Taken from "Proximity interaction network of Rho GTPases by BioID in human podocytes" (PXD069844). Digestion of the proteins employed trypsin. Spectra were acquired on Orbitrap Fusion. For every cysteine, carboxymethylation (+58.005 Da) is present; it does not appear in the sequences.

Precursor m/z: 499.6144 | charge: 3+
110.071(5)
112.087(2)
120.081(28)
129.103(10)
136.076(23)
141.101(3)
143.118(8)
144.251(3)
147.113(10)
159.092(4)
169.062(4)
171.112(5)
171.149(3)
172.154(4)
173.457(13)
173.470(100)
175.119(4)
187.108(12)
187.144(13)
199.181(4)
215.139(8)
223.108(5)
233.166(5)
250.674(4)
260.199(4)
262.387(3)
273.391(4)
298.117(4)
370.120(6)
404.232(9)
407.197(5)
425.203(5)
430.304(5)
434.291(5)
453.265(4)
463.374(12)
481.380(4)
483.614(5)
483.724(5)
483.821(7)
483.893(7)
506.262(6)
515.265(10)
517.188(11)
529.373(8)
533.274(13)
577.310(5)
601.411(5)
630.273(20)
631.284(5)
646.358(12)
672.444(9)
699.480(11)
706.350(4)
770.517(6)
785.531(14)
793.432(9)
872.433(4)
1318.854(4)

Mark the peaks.
- immonium H, 110.071
- immonium F, 120.081
- y1-H2O, 129.103
- y1, 147.113
- y2, 260.199
- b3, 370.120
- y4, 430.304
- y9^2, 434.291
- b4, 517.188
- y5, 529.373
- b5, 630.273
- y7, 699.480
- y8, 770.517

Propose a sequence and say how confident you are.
{"AHCFLPAGIVAVLK": "confident, 99%"}

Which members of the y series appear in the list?
y1, y2, y4, y5, y7, y8 and y9.

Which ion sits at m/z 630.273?
The signal at m/z 630.273 is annotated b5: the first 5 residues (AHCFL), charge 1+.